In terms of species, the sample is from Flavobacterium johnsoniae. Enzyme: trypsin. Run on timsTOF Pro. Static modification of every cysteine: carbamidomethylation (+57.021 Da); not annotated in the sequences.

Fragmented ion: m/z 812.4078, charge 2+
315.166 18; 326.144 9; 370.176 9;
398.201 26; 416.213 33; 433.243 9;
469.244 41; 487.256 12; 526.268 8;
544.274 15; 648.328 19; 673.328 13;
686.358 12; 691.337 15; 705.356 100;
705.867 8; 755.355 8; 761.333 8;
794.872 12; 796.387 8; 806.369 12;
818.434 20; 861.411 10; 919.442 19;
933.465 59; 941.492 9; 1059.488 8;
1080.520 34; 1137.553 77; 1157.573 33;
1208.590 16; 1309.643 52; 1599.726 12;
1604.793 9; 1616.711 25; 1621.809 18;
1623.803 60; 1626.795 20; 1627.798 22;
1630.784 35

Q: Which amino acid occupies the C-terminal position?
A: K = lysine.

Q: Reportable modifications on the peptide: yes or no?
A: No, nothing to report.

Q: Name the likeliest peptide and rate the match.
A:
- TNVTAGFDIGSQQSAK, probability 0.99

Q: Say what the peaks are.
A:
m/z 705.356: y7
m/z 1137.553: y11
m/z 1623.803: precursor
m/z 933.465: y9
m/z 1309.643: y13
m/z 469.244: b5-H2O
m/z 1080.520: y10
m/z 416.213: b4
m/z 398.201: b4-H2O
m/z 818.434: y8
m/z 648.328: y6
m/z 919.442: b9
m/z 315.166: b3
m/z 1208.590: y12
m/z 544.274: b6
m/z 691.337: b7
m/z 673.328: b7-H2O
m/z 487.256: b5
m/z 806.369: b8
m/z 433.243: y4
m/z 526.268: b6-H2O

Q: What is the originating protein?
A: Beta-barrel porin-2, OmpL-like. bbp2 (Fjoh_1972, A5FIH3), residues 241 to 256.

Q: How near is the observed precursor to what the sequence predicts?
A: By calculation the m/z is 812.4023, which means an error of +6.8 ppm.

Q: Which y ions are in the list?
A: y4, y6, y7, y8, y9, y10, y11, y12 and y13.